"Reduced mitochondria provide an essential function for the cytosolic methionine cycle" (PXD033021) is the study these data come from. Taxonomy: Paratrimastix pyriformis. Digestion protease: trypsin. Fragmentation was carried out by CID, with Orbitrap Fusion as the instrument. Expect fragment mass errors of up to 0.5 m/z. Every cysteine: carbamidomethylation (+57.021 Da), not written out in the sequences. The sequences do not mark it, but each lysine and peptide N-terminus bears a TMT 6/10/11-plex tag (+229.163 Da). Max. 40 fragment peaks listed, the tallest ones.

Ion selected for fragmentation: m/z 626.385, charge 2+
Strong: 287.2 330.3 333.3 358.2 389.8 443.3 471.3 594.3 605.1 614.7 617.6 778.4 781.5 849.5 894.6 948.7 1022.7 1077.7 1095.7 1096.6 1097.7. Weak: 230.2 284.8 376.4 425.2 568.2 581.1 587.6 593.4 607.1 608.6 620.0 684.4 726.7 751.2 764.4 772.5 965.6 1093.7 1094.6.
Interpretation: GALPPLAVER - 0.99
Chemical formula: C54[13C]4H99N14[15N]O15 | Calculated monoisotopic mass: 1250.7550 Da | Explained intensity: 60% | Bonds covered: 8 of 9 | Source protein: Metallophosphatase family protein (PAPYR_1845, A0ABQ8URE5) | Location: 70-79
Annotation:
287.2 b1
330.3 a2
358.2 b2
443.3 a3
471.3 b3
617.6 parent-H2O 2+
684.4 y6
764.4 y7-NH3
778.4 b6
781.5 y7
849.5 b7
894.6 y8
948.7 b8
965.6 y9
1077.7 b9